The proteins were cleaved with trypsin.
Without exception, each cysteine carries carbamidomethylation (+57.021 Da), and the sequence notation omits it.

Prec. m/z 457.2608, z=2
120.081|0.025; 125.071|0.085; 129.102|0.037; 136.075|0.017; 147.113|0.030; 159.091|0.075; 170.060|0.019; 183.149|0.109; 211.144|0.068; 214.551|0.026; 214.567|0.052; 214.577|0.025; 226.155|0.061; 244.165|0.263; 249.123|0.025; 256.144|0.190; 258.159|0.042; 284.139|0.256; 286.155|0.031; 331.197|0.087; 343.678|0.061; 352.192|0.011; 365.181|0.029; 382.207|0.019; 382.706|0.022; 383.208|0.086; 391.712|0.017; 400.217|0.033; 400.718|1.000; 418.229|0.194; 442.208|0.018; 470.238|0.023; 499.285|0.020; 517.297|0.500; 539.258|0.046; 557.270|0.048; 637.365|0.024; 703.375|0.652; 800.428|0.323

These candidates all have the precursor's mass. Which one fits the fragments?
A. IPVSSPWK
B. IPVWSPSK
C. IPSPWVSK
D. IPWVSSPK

It is D, IPWVSSPK.

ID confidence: almost certain
Fragment annotation:
m/z 400.718: y7²⁺
m/z 703.375: y6
m/z 517.297: y5
m/z 800.428: y7
m/z 244.165: y2
m/z 284.139: internal PW
m/z 418.229: y4
m/z 256.144: internal PW-CO
m/z 183.149: a2
m/z 331.197: y3
m/z 383.208: internal PWV
m/z 159.091: imm. W
m/z 211.144: b2
m/z 343.678: y6-NH3²⁺
m/z 226.155: y2-H2O
m/z 557.270: internal PWVSS
m/z 258.159: internal WV-CO
m/z 129.102: y1-H2O
m/z 400.217: y4-H2O
m/z 286.155: internal WV
m/z 147.113: y1
m/z 470.238: internal PWVS
m/z 499.285: y5-H2O
m/z 391.712: y7-H2O²⁺
m/z 352.192: y6²⁺